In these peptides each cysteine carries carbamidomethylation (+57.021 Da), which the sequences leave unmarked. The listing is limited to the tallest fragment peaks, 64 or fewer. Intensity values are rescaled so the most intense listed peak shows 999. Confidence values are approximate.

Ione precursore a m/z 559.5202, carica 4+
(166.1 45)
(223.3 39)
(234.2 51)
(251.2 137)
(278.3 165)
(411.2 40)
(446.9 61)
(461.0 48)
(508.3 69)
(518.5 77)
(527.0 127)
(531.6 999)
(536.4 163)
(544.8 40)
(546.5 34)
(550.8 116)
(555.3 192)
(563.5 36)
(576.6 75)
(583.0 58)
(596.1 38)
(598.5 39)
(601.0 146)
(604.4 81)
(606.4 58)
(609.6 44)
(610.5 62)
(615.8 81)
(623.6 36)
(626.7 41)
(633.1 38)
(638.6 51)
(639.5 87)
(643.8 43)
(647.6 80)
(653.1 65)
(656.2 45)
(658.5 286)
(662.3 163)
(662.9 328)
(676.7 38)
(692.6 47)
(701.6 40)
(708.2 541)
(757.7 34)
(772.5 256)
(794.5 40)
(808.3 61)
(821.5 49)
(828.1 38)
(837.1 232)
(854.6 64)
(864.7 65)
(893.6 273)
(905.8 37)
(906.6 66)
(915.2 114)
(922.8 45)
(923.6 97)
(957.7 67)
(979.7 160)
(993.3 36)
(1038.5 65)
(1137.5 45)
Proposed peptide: LHAKIEEVDEERYDTEMK
Confidence: high
Mods: none
Chemical formula: C95H151N25O35S
Intensity explained: 48%
Protein: Troponin I, fast skeletal muscle (TNNI2, A0ABM5F8N1)
Species: Pogona vitticeps
Precursor neutral mass: 2234.052 Da
Peak labels:
- y11++ or y17+++, 708.2
- y10++, 658.5
- y14++, 893.6
- y12++, 772.5
- y13++, 837.1
- prec-H2O++++, 555.3
- y2, 278.3
- y8++, 536.4
- b16++, 979.7
- y9++, 601.0
- b2, 251.2
- b15++, 915.2
- b9++, 518.5
- y4, 508.3
- y15++, 957.7
- b14++, 864.7
- y5-NH3, 606.4
- b10++, 583.0
- b7, 821.5
- b8++, 461.0
- b6, 692.6
- a2, 223.3
- b5, 563.5
- y16++, 993.3

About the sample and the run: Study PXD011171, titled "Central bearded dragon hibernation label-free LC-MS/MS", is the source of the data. Biological source: Pogona vitticeps. Protease used: trypsin. Instrument = Orbitrap Fusion Lumos. Fragment tolerance: 0.5 m/z.